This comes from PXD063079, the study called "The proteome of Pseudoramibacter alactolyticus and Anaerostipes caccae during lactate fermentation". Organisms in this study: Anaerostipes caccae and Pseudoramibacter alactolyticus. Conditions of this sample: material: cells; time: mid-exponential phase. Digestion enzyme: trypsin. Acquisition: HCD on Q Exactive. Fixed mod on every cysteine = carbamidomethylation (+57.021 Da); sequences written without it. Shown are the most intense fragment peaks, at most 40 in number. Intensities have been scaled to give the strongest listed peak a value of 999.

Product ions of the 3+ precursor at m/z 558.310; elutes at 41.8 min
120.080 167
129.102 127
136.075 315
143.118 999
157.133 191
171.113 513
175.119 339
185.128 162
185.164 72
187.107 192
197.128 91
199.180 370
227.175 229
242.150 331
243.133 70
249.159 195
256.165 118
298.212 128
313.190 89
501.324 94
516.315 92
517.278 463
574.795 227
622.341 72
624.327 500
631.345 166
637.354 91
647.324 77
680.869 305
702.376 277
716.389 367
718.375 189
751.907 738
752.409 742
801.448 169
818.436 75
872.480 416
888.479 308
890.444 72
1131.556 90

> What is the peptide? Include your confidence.
GIAAIVDQQFEIGRR (99%)

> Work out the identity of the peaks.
{"143.118": "a2+", "752.409": "y13++ isotope", "751.907": "y13++", "171.113": "b2+", "624.327": "y10++", "517.278": "y8++", "716.389": "y12++", "175.119": "y1+", "242.150": "b3+", "680.869": "y11++", "574.795": "y9++", "157.133": "internal IA-CO", "120.080": "imm(F)", "185.128": "internal IA", "256.165": "internal IAA", "501.324": "y4+", "1131.556": "y9-NH3+", "313.190": "b4+", "243.133": "internal EI"}

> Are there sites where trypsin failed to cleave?
Cleavage did not occur after R14; the total is 1.

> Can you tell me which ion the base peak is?
m/z 143.118 corresponds to a2+, i.e. the first 2 residues (GI), charge 1+, minus CO.